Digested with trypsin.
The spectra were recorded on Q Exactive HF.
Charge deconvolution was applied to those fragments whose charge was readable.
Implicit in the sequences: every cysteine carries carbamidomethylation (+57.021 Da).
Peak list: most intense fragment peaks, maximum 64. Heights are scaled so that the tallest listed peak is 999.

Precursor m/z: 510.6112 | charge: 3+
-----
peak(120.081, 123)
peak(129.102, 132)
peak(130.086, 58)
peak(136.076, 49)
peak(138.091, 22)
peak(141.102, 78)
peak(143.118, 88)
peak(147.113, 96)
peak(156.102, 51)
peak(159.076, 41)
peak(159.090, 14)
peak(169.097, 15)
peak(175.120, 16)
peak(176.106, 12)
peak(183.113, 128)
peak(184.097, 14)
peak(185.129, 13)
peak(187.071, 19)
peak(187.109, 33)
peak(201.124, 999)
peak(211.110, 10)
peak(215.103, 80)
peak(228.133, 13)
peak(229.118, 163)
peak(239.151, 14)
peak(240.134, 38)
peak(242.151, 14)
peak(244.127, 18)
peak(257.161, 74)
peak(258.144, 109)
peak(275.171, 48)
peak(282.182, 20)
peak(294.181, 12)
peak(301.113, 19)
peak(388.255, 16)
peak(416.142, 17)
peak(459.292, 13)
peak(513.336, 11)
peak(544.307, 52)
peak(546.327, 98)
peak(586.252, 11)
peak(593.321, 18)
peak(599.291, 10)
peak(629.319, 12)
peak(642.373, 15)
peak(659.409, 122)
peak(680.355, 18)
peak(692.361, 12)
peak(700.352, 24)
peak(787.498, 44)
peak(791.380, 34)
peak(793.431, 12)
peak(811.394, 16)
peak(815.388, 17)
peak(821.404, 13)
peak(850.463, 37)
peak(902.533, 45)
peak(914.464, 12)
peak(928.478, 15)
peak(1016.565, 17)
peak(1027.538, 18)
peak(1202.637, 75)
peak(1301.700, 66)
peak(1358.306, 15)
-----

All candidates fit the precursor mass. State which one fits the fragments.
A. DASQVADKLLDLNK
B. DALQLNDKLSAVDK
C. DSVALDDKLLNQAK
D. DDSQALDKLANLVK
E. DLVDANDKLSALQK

E, which is DLVDANDKLSALQK.

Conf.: 99%
Peak annotations: 129.102 (y1-H2O); 130.086 (y1-NH3); 138.091 (y2++); 147.113 (y1); 159.076 (internal SA); 185.129 (internal AL); 187.071 (internal DA); 187.109 (internal VD-CO); 201.124 (a2); 211.110 (b2-H2O); 215.103 (internal VD); 229.118 (b2); 242.151 (internal LQ); 244.127 (internal DK); 257.161 (y2-H2O); 258.144 (y2-NH3); 275.171 (y2); 301.113 (internal DAN); 388.255 (y3); 416.142 (internal DAND); 459.292 (y4); 544.307 (y10++); 546.327 (y5); 642.373 (y6-NH3); 659.409 (y6); 692.361 (b13++); 787.498 (y7); 902.533 (y8); 1016.565 (y9); 1202.637 (y11); 1301.700 (y12)